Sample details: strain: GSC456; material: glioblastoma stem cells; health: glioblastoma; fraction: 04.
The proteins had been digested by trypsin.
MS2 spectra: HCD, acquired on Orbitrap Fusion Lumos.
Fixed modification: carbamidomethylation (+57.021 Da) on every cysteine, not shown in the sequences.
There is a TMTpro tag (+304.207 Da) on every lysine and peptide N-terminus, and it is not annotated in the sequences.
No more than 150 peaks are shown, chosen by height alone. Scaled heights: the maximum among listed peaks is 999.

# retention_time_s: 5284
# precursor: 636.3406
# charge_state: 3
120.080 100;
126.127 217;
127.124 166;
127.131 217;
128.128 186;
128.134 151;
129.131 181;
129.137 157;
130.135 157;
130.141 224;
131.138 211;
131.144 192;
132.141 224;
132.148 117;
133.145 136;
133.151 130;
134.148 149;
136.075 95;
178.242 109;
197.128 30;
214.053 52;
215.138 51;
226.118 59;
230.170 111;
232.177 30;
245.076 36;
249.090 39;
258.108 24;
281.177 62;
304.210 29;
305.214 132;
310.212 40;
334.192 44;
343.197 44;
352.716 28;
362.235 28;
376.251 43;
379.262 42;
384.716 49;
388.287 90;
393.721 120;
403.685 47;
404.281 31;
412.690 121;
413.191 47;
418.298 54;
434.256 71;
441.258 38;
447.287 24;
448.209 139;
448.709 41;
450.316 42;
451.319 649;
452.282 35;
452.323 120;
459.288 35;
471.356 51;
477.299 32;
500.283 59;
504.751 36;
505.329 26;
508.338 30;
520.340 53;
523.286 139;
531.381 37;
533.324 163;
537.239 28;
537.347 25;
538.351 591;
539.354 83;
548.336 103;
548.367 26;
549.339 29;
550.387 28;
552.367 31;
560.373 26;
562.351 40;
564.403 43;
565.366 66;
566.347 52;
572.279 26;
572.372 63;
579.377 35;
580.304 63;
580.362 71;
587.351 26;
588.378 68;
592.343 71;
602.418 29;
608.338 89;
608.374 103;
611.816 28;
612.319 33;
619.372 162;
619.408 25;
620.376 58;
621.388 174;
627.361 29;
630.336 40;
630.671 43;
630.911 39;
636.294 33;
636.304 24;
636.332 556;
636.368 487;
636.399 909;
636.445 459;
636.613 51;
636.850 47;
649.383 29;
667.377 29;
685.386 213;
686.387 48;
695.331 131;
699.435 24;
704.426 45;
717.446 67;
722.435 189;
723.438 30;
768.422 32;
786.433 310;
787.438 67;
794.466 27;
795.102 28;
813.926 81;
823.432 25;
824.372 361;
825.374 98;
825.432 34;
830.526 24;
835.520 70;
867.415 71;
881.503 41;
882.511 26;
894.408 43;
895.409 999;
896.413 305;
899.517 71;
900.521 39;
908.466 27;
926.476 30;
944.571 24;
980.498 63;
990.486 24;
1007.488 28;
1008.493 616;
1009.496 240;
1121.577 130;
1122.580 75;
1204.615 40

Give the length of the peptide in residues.
Its length is 11 residues.

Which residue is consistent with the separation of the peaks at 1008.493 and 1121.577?
The gap equals 113.084 and corresponds to leucine or isoleucine (L/I), which has a residue mass of 113.084.

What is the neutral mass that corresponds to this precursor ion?
Computed: 1906.000 Da. Method: (m/z − 1.00728) × 3.

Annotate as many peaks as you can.
451.32: y1, 538.35: y2, 685.39: y3, 343.20: y3 2+, 786.43: y4, 393.72: y4 2+, 899.52: y5, 362.24: b1, 580.30: b2, 695.33: b3, 824.37: b4, 895.41: b5, 1008.49: b6, 1121.58: b7, 520.34: y2-H2O, 621.39: y3-CH4SO, 667.38: y3-H2O, 334.19: y3-H2O 2+, 722.44: y4-CH4SO, 768.42: y4-H2O, 384.72: y4-H2O 2+, 835.52: y5-CH4SO, 881.50: y5-H2O, 441.26: y5-H2O 2+, 990.49: b6-H2O, 1204.62: b8-H2O, 867.42: a5, 980.50: a6, 630.34: precursor-H2O 3+, 197.13: int(LT-H2O), 215.14: int(LT), 245.08: int(DE), 249.09: int(TM[+15.9949]), 305.21: cleaved tag, 126.13: reporter, 127.12: reporter, 127.13: reporter, 128.13: reporter, 128.13: reporter, 129.13: reporter, 129.14: reporter, 130.14: reporter, 130.14: reporter, 131.14: reporter, 131.14: reporter, 132.14: reporter, 132.15: reporter, 133.15: reporter, 133.15: reporter, 134.15: reporter, 452.32: y1 M+1, 539.35: y2 M+1, 630.67: precursor-H2O 3+ M+1, 686.39: y3 M+1, 723.44: y4-CH4SO M+1, 787.44: y4 M+1, 825.37: b4 M+1, 882.51: y5-H2O M+1, 896.41: b5 M+1, 900.52: y5 M+1, 1009.50: b6 M+1, 1122.58: b7 M+1

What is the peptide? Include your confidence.
GW[+31.9898]DEALLTM[+15.9949]SK - 90%

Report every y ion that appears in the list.
y1, y2, y3, y4 and y5.

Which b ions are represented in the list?
b1, b2, b3, b4, b5, b6 and b7.

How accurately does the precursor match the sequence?
The computed m/z is 636.3407; the error is therefore -0.2 ppm.

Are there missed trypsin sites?
No missed cleavages.